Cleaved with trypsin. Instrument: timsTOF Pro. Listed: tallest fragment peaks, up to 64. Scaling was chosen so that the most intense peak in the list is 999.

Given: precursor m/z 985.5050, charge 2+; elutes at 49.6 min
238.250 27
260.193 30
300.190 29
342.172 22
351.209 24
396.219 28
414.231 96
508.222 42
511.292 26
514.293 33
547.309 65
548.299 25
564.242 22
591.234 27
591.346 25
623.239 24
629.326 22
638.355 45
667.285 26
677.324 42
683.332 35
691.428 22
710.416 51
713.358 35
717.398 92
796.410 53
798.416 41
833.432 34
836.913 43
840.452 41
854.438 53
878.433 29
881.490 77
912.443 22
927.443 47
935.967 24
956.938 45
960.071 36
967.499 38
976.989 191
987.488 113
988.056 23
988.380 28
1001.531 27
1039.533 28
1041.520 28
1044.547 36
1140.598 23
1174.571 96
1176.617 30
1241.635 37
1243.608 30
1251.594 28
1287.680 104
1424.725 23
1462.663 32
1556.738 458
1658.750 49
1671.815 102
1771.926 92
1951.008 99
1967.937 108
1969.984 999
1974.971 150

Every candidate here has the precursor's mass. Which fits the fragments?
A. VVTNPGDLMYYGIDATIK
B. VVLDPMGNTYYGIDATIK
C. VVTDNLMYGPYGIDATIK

Answer A: VVTNPGDLMYYGIDATIK.

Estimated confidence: 0.99
Interpreted peaks: 1969.984 [precursor], 1556.738 [y14], 976.989 [precursor-NH3^2+], 1287.680 [y11], 1174.571 [y10], 414.231 [b4], 717.398 [y7], 547.309 [y5], 796.410 [b8], 927.443 [b9], 683.332 [b7], 260.193 [y2], 300.190 [b3], 396.219 [b4-H2O], 511.292 [b5], 935.967 [y17^2+]